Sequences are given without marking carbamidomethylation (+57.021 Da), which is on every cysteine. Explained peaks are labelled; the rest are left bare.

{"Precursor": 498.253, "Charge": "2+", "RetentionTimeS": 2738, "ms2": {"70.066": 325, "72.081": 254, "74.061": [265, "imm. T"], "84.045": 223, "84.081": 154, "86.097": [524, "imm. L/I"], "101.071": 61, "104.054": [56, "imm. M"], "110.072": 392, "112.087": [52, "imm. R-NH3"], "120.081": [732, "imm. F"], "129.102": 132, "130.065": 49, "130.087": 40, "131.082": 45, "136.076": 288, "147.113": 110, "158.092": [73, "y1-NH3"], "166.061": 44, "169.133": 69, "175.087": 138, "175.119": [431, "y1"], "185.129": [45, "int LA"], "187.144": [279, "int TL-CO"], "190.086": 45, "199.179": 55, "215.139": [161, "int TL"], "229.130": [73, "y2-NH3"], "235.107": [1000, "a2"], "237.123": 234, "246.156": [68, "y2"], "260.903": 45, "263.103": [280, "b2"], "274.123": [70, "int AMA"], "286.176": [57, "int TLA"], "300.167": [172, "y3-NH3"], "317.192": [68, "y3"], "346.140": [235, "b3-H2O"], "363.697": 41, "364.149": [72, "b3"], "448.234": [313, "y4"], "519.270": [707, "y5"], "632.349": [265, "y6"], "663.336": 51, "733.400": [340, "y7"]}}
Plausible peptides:
1. DFTLAMAAR | 0.99
Mods: none
Share of listed intensity explained: 69%
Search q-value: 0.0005
Protein's organism: Homo sapiens
Measured neutral mass: 994.491 Da
Stretches of unproven order: D1-F2

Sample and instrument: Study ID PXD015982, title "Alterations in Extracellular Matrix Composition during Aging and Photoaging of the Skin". The sample was taken from Homo sapiens. The sample: material: skin, inner arm (sun-protected); extract: cellular fraction (NaCl/CHAPS). Proteins were subjected to digestion with trypsin. For these measurements the instrument was LTQ Orbitrap Velos.